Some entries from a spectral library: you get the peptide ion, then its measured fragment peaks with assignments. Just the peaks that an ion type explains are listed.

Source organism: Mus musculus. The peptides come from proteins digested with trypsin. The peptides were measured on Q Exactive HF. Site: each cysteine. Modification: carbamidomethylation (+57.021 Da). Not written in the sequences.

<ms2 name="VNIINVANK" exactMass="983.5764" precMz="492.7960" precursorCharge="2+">
<mass>129.10 130.09 147.11 186.12 197.09 200.14 214.12 228.13 244.13 261.16 285.16 315.17 327.20 332.19 341.22 431.26 528.28 545.30 658.39 771.47 885.52</mass>
<RelativeIntensity>440 113 177 207 217 164 999 276 82 276 91 80 221 297 131 154 91 452 490 328 150</RelativeIntensity>
<annotation>"y1-H2O" "y1-NH3" "y1" "a2" "b2-NH3" "internal NI-CO" "b2" "internal NI" "y2-NH3" "y2" "internal NVA" "y3-NH3" "b3" "y3" "internal NII" "y4" "y5-NH3" "y5" "y6" "y7" "y8"</annotation>
</ms2>
Assignment confidence: high

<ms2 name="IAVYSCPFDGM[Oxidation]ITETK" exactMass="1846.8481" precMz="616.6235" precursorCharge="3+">
<mass>120.08 129.10 130.09 133.04 147.11 157.13 248.16 447.25 478.25 791.36 795.38 846.41 910.42 1154.53</mass>
<RelativeIntensity>523 907 250 202 331 238 248 999 214 271 157 214 207 280</RelativeIntensity>
<annotation>"imm F" "y1-H2O" "y1-NH3" "imm C(cam)" "y1" "a2" "y2" "b4" "y4" "b7" "y7" "y8-CH4SO" "y8" "y10"</annotation>
</ms2>
Assignment confidence: high